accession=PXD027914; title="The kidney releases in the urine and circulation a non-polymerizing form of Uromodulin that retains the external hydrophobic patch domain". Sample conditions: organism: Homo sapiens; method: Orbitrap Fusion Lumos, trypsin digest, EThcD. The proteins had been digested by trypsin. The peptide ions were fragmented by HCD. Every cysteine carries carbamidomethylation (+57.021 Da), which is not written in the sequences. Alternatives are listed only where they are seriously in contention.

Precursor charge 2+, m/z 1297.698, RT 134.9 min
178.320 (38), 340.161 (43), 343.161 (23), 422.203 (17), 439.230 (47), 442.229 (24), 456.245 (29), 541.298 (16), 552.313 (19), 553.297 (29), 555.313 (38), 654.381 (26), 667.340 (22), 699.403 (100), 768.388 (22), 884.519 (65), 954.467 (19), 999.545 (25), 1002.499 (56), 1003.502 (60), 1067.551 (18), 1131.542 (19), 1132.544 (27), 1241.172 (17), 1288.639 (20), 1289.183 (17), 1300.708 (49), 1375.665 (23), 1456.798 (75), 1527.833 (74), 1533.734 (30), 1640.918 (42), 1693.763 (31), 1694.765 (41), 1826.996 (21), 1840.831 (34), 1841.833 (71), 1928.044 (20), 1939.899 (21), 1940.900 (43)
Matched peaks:
- y7, 699.403
- y15, 1456.798
- y16, 1527.833
- y9, 884.519
- y13, 1300.708
- b4, 439.230
- b3, 340.161
- y17, 1640.918
- int(PQVLD), 553.297
- int(QVLD), 456.245
- y10, 999.545
- b6, 667.340
- b7, 768.388
- y18, 1826.996
- y19, 1928.044
- b8, 954.467
- b5, 552.313
- b9, 1067.551
- prec-NH3 2+, 1289.183
- b4-NH3, 422.203
Best hit: NPQVLDTWLAGVTTVDGKPGLDAVK
ID confidence: 99%
Not ruled out: none
Intensity explained: 53% | Bond coverage: 12 of 24 | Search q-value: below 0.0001